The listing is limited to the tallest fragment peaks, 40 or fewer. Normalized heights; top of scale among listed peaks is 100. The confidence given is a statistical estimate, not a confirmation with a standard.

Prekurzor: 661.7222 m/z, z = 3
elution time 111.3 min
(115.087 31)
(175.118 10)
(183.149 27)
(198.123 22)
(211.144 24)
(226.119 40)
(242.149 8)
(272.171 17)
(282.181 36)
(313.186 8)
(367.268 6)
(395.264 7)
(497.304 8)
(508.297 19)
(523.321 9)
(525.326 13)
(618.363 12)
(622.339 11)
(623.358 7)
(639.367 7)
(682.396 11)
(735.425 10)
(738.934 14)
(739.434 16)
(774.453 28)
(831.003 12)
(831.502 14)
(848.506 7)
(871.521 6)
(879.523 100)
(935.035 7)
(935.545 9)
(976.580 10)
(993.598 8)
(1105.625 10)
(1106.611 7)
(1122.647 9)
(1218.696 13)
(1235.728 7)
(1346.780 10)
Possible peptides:
1. PQPLALQLEQLLNPRPR (0.99)
Chemical formula: C89H151N27O24
Calculated mass: 1982.1425 Da
Mass error: +1.1 ppm
Share of listed intensity explained: 91%
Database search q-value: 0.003
Measured neutral mass: 1982.145 Da
Peptide ends: one end was not made by the enzyme
Ions assigned: 175.118 [y1+] | 183.149 [int. PL-CO] | 198.123 [a2+] | 211.144 [int. PL] | 226.119 [b2+] | 242.149 [int. LQ] | 272.171 [y2+] | 282.181 [int. PLA] | 313.186 [int. ALQ] | 395.264 [int. PLAL] | 497.304 [y8++] | 508.297 [y4-NH3+] | 523.321 [int. PLALQ] | 525.326 [y4+] | 618.363 [y10++] | 622.339 [y5-NH3+] | 639.367 [y5+] | 682.396 [y11++] | 735.425 [y6-NH3+] | 738.934 [y12++] | 739.434 [y12++ M+1] | 774.453 [y13++] | 831.003 [y14++] | 831.502 [y14++ M+1] | 848.506 [y7-NH3+] | 879.523 [y15++] | 935.035 [y16-NH3++] | 935.545 [y16-NH3++ M+1] | 976.580 [y8-NH3+] | 993.598 [y8+] | 1105.625 [y9-NH3+] | 1122.647 [y9+] | 1218.696 [y10-NH3+] | 1235.728 [y10+] | 1346.780 [y11-NH3+]

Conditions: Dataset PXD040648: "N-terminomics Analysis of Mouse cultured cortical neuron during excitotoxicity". The biological source of the sample is Mus musculus. Proteins were cut into peptides with trypsin. Instrument: LTQ Orbitrap (fragmentation by HCD).